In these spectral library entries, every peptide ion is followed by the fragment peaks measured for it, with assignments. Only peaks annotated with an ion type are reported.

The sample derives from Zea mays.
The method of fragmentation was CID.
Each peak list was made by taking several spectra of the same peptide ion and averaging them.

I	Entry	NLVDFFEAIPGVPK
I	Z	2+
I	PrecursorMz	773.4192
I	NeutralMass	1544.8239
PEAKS
497.301 [100] y5
810.461 [48] y8
957.529 [45] y9
1219.624 [36] y11
327.197 [33] b3
610.381 [31] y6
681.419 [29] y7
1049.524 [25] b9
936.433 [22] b8
865.394 [22] b7
589.291 [22] b5
442.222 [21] b4
200.134 [20] a2
1318.689 [19] y12
228.128 [17] b2
1104.598 [15] y10
244.163 [14] y2
561.303 [13] a5
736.359 [11] b6
848.375 [8] b7-NH3
708.355 [6] a6
919.399 [6] b8-NH3
END
Match confidence: secure, 99%